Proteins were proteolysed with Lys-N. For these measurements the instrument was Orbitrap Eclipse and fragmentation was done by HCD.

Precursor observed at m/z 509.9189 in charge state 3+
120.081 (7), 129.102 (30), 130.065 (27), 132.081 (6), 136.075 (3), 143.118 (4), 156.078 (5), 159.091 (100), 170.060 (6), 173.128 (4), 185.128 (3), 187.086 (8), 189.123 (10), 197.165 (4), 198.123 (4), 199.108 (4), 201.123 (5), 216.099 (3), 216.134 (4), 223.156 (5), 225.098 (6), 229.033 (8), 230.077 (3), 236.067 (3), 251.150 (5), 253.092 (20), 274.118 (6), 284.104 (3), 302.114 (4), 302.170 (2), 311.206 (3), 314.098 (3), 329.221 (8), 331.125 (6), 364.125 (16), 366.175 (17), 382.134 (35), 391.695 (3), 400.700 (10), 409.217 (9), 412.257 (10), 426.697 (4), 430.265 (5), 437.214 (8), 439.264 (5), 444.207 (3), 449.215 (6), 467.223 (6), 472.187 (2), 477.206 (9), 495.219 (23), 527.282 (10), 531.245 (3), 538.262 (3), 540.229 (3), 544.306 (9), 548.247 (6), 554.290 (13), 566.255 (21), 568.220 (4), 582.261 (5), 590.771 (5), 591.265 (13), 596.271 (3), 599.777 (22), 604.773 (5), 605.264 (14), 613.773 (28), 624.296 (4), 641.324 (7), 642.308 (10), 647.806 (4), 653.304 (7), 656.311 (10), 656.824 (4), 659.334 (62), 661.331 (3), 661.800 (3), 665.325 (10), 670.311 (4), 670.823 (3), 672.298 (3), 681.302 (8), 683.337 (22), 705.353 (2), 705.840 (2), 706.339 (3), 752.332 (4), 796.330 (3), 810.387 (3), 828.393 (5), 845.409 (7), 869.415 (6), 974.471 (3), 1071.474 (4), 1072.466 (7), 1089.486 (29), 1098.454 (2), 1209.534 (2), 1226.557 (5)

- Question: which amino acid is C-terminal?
  Valine, V.

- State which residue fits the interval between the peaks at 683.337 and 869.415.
  The observed gap, 186.078, agrees with the residue mass of tryptophan (W), 186.079.

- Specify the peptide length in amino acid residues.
  Length: 13 residues.

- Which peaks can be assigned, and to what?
  imm(W) at 159.09, b6 at 659.33, EDH internal at 382.13, b9 at 1089.49, b10^2 at 613.77, EDHL internal at 495.22, y6 at 683.34, DH internal at 253.09, DHL internal at 366.18, EDH-H2O internal at 364.13, b10-NH3^2 at 605.26, y10-H2O^2 at 591.27, y5 at 554.29, b6-NH3 at 642.31, y2 at 189.12, b4-H2O at 412.26, y6-H2O at 665.33, b5-NH3 at 527.28, b5 at 544.31, b3 at 329.22, DHLA internal at 437.21, b9-NH3 at 1072.47, b7 at 845.41, b6-H2O at 641.32, DW-CO internal at 274.12, y7 at 869.42, y12^3 at 467.22, TND internal at 331.13, DH-CO internal at 225.10, b4 at 430.27, b7-NH3 at 828.39, b10-H2O^2 at 604.77, HL internal at 251.15, y4 at 439.26, SL internal at 201.12, b10 at 1226.56, HL-CO internal at 223.16, b2 at 216.13, b11^2 at 670.31, y11-H2O^2 at 647.81, y11^2 at 656.82, b2-H2O at 198.12, SL-CO internal at 173.13, b9-H2O at 1071.47, DW internal at 302.11, b2-NH3 at 199.11, LA internal at 185.13, b3-H2O at 311.21, b12^2 isotope at 706.34, LTND internal at 444.21, ND internal at 230.08, b8 at 974.47, b11-NH3^2 at 661.80, TN internal at 216.10, b12^2 at 705.84, b10-NH3 at 1209.53, SLT internal at 302.17

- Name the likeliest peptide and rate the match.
  KSLTNDWEDHLAV (firm, 99%)